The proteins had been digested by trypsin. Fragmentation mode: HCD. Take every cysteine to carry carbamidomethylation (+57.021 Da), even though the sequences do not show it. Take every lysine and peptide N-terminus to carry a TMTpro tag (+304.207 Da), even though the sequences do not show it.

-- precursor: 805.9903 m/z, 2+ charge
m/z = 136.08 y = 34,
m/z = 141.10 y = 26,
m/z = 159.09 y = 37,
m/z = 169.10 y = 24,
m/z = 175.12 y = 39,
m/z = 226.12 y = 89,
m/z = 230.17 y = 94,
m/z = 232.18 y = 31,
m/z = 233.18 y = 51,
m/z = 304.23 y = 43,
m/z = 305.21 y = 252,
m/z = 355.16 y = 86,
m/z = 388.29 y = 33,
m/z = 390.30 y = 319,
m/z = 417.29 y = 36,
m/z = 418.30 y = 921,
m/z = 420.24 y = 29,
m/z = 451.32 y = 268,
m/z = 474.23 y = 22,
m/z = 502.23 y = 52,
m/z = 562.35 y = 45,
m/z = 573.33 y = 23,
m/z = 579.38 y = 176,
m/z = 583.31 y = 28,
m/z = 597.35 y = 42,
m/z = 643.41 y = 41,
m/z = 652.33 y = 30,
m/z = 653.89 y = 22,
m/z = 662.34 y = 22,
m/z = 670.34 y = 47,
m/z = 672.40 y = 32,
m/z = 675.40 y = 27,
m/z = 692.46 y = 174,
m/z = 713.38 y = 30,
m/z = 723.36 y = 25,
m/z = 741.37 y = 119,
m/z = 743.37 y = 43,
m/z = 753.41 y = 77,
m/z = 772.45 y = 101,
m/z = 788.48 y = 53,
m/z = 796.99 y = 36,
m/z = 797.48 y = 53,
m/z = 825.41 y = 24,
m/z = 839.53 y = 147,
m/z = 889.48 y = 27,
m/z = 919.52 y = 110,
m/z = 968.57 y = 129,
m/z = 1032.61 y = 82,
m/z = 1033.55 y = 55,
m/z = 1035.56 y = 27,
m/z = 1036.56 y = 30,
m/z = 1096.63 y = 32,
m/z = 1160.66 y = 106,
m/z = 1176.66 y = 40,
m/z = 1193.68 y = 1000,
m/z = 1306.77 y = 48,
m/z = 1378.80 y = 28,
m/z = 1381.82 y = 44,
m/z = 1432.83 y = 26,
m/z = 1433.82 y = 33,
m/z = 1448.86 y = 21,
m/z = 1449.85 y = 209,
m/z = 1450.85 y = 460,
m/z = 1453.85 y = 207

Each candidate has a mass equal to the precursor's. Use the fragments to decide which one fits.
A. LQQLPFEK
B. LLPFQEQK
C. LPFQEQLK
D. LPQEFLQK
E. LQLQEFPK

Option D.

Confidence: secure, 99%
Interpreted peaks: y1 = 451.32 | y2 = 579.38 | y3 = 692.46 | y4 = 839.53 | y5 = 968.57 | y6 = 1096.63 | y7 = 1193.68 | y7++ = 597.35 | b1 = 418.30 | b3 = 643.41 | b4 = 772.45 | b5 = 919.52 | b6 = 1032.61 | b7 = 1160.66 | y2-NH3 = 562.35 | y7-NH3 = 1176.66 | a1 = 390.30 | p-H2O++ = 796.99 | p-NH3++ = 797.48 | PQ internal = 226.12 | PQE internal = 355.16 | PQEF internal = 502.23 | PQEFLQ internal = 743.37 | whole tag = 305.21